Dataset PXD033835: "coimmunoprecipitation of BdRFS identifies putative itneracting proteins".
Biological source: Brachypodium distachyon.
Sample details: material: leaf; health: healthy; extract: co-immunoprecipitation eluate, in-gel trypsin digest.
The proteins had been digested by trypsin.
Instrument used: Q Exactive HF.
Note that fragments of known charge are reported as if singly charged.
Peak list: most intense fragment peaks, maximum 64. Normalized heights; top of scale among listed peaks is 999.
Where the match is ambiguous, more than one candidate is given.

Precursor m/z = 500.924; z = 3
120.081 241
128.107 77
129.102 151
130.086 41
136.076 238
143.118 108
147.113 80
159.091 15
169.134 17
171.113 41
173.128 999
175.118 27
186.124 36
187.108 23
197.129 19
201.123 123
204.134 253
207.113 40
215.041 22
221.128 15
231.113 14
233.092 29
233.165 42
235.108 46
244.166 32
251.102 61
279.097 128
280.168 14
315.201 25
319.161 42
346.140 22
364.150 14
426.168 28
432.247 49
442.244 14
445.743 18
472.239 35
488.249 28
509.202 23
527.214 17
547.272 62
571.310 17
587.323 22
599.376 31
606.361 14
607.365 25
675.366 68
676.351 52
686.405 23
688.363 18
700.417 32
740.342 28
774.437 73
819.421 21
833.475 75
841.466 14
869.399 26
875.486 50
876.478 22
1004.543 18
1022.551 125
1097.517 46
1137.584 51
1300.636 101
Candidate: SIYDFTVKDIDGK (confidence 0.99)
Modified residues: none
Monoisotopic mass: 1499.7508 Da
Share of listed intensity explained: 73%
Cleavages seen: 11 of 12
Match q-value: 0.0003
Taxon: Brachypodium distachyon
Precursor neutral mass: 1499.750 Da
Order not shown by the fragments: S1-I2
Identified fragments:
173.128	a2+
204.134	y2+
120.081	imm. F
136.076	imm. Y
129.102	y1-H2O+
279.097	int(YD)
1022.551	y9+
201.123	b2+
1300.636	y11+
147.113	y1+
774.437	y7+
675.366	y6+
547.272	y5+
251.102	int(YD-CO)
1137.584	y10+
875.486	y8+
432.247	y4+
319.161	y3+
130.086	y1-NH3+
186.124	y2-H2O+
472.239	int(KDID)
426.168	int(YDF)
187.108	y2-NH3+
346.140	int(DFT-H2O)
1004.543	y9-H2O+
527.214	int(YDFT)
364.150	int(DFT)